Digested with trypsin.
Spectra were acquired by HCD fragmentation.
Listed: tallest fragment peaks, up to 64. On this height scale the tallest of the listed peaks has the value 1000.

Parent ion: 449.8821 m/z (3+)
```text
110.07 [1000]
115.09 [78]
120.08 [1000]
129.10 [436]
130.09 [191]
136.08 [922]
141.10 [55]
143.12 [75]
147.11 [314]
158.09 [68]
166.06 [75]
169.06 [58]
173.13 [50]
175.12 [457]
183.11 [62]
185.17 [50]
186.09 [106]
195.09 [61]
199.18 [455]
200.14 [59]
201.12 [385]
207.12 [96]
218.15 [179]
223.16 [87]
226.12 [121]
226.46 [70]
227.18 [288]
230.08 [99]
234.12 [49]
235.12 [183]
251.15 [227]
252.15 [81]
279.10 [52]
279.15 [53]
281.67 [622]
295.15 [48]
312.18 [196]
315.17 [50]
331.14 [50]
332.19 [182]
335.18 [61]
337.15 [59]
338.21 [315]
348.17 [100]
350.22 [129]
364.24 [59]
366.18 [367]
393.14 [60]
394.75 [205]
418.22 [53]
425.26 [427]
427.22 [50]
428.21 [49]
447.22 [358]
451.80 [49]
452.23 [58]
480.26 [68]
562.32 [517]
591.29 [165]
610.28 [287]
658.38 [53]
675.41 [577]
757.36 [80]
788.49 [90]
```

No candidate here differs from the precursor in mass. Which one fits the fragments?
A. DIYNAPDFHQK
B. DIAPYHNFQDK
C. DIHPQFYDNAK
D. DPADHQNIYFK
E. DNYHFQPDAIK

Answer: C, DIHPQFYDNAK. How many b and y ions match? 1 for A, 1 for B, 8 for C, 1 for D and 3 for E.

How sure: 0.99
Fragment matches: imm H (110.07); imm F (120.08); y1-H2O (129.10); y1-NH3 (130.09); imm Y (136.08); y1 (147.11); int NA-CO (158.09); int NA (186.09); y2-H2O (200.14); a2 (201.12); int HP-CO (207.12); y2 (218.15); int IH-CO (223.16); int PQ (226.12); int DN (230.08); int HP (235.12); int IH (251.15); int YD (279.10); y3-NH3 (315.17); y3 (332.19); b3-H2O (348.17); b3 (366.18); int YDN (393.14); y4 (447.22); b5 (591.29); y5 (610.28); y6 (757.36)